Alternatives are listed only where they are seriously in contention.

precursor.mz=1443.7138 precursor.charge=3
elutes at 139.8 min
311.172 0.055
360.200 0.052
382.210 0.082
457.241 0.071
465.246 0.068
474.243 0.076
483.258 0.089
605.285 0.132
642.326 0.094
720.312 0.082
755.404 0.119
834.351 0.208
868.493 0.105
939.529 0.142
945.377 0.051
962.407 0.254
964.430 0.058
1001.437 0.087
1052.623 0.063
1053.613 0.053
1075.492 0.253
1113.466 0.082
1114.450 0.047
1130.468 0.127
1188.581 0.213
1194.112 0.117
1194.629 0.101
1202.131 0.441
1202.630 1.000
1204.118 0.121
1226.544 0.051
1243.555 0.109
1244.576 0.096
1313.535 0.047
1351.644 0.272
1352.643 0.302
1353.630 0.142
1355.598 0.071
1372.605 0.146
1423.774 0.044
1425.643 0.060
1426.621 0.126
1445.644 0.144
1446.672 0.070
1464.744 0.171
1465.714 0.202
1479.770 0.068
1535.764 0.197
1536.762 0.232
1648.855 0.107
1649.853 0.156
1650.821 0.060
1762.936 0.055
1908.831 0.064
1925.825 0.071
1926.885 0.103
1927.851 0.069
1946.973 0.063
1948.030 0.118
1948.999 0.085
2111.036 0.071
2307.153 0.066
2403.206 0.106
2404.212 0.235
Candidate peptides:
- LLDQC[Carbamidomethyl]ENQELEAPGGVATPPVYGQLLALYLLQNDMNNAR via the M+1 peak 0.80
- LLDQC[Carbamidomethyl]ENQELEAPGGVATPPVYGQ[Deamidated]LLALYLLQNDMNNAR 0.05
- anything else 0.15
The 1 Da shift has two readings: isotope or deamidation.
Protein match: COP9 signalosome complex subunit 8 (Cops8, G3IHZ2) | Location: 16-54 | Precursor neutral mass: 4328.120 Da (M+1 peak)
Identified fragments under the best match:
311.172 0.055 (internal PGGV)
360.200 0.052 (y3)
382.210 0.082 (internal PGGVA)
457.241 0.071 (?)
465.246 0.068 (?)
474.243 0.076 (y4)
483.258 0.089 (internal PGGVAT)
605.285 0.132 (y5)
642.326 0.094 (internal PPVYGQ)
720.312 0.082 (y6)
755.404 0.119 (?)
834.351 0.208 (y7)
868.493 0.105 (?)
939.529 0.142 (?)
945.377 0.051 (y8-17)
962.407 0.254 (y8)
964.430 0.058 (?)
1001.437 0.087 (b8)
1052.623 0.063 (?)
1053.613 0.053 (?)
1075.492 0.253 (y9)
1113.466 0.082 (b9-17)
1114.450 0.047 (?)
1130.468 0.127 (b9)
1188.581 0.213 (y10)
1194.112 0.117 (?)
1194.629 0.101 (?)
1202.131 0.441 (y21^2+)
1202.630 1.000 (y21^2+ M+1)
1204.118 0.121 (?)
1226.544 0.051 (b10-17)
1243.555 0.109 (b10)
1244.576 0.096 (?)
1313.535 0.047 (?)
1351.644 0.272 (y11)
1352.643 0.302 (y11 M+1)
1353.630 0.142 (?)
1355.598 0.071 (b11-17)
1372.605 0.146 (b11)
1423.774 0.044 (?)
1425.643 0.060 (b12-18)
1426.621 0.126 (b12-17)
1445.644 0.144 (?)
1446.672 0.070 (?)
1464.744 0.171 (y12)
1465.714 0.202 (?)
1479.770 0.068 (?)
1535.764 0.197 (y13)
1536.762 0.232 (y13 M+1)
1648.855 0.107 (y14)
1649.853 0.156 (y14 M+1)
1650.821 0.060 (?)
1762.936 0.055 (?)
1908.831 0.064 (b18-17)
1925.825 0.071 (?)
1926.885 0.103 (?)
1927.851 0.069 (?)
1946.973 0.063 (?)
1948.030 0.118 (?)
1948.999 0.085 (?)
2111.036 0.071 (?)
2307.153 0.066 (?)
2403.206 0.106 (?)
2404.212 0.235 (?)

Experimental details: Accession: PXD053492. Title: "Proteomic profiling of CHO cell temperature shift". The sample was taken from Cricetulus griseus. Sample details: strain: CHO-K1 (monoclonal antibody producing); material: cells; medium: SFM-II; treatment: 37 °C (no shift). The digesting enzyme was trypsin. Instrument: Orbitrap Eclipse; fragmentation: HCD.